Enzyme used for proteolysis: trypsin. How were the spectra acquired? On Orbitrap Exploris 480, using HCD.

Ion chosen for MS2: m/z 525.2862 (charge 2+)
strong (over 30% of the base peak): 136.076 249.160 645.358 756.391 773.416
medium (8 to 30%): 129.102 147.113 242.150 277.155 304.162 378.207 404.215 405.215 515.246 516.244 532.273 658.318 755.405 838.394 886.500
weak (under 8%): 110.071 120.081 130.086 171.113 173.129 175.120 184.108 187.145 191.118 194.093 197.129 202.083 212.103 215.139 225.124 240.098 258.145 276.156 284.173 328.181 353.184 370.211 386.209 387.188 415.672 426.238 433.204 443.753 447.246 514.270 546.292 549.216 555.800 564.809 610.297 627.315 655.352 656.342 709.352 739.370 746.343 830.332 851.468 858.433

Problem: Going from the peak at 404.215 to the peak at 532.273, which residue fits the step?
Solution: The gap comes to 128.058. The residue that fits is glutamine (Q), residue mass 128.059.

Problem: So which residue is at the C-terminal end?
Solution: Lysine, i.e. K.

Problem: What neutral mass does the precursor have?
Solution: It comes to 1048.558 Da, via (m/z − 1.00728) × 2.

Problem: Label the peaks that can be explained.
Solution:
147.113	y1+ +K
276.156	y2+ +E
404.215	y3+ +Q
532.273	y4+ +Q
645.358	y5+ +L
773.416	y6+ +Q
886.500	y7+ +L
443.753	y7++
277.155	b2+ +YL
405.215	b3+ +Q
129.102	y1-H2O+
130.086	y1-NH3+
258.145	y2-H2O+
387.188	y3-NH3+
515.246	y4-NH3+
755.405	y6-H2O+
378.207	y6-H2O++
249.160	a2+
242.150	internal LQ
370.211	internal QLQ
136.076	immonium Y

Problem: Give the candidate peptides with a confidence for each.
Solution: YLQLQQEK
Confidence: high

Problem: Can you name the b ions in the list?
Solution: b2 and b3.

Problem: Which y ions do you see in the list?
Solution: y1, y2, y3, y4, y5, y6 and y7.

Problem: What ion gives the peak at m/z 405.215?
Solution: The peak at m/z 405.215 is b3+: the first 3 residues (YLQ), charge 1+.